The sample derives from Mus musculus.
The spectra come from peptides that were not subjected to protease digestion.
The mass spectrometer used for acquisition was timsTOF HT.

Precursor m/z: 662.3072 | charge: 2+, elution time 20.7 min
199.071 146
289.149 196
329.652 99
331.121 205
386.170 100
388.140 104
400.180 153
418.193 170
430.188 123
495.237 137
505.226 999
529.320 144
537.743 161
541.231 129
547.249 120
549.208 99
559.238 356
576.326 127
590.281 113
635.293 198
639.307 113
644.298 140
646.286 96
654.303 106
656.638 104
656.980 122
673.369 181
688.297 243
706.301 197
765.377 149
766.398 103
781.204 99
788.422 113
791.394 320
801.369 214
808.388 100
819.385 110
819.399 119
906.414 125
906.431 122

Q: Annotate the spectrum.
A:
289.149,y4
418.193,y5 +E
505.226,y6 +S
765.377,y8 +FL
430.188,b4
559.238,b5 +E
706.301,b6 +F
819.385,b7 +L
906.414,b8 +S
400.180,y5-H2O
541.231,b5-H2O
688.297,b6-H2O
801.369,b7-H2O
537.743,b10-H2O^2+
791.394,a7
331.121,int. SEGG

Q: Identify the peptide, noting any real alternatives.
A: EDKGEFLSEGGGV, confident

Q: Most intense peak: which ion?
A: m/z 505.226 represents y6, namely the last 6 residues (SEGGGV), charge 1+.

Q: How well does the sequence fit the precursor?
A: Calc. m/z 662.3068, error +0.6 ppm.